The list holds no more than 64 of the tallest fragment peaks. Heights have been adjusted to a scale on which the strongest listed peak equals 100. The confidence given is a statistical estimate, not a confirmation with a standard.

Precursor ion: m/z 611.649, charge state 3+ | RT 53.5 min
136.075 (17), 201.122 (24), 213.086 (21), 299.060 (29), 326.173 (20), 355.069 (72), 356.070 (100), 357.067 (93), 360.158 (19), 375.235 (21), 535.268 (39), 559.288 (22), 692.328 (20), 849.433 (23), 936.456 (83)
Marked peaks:
- 201.122: a2
- 326.173: internal PDL
- 360.158: b3
- 375.235: y3
- 535.268: y4
- 849.433: y7
- 936.456: y8
Interpretation: IDMVPDLLSSNLC[Carbamidomethyl]SLR, 90%
Modifications: carbamidomethylation on C13 | Molecular formula: C77H133N21O26S2 | Calculated monoisotopic mass: 1831.9172 Da | Matched intensity: 38% | Precursor neutral mass: 1831.925 Da

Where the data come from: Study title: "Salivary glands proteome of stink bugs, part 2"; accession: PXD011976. In terms of species, the sample is from Nezara viridula. Salivary glands from four mature females dissected, crushed and sonicated in extraction buffer; reduced, alkylated, cleaned up with a 2D Clean-Up Kit, digested in solution with trypsin; LC-MS/MS on Q Exactive Plus, positive ion mode. Sample conditions: material: salivary glands; sex and stage: mature female; extract: soluble protein extract, trypsin digest. The digest was prepared with trypsin. MS used: Q Exactive Plus.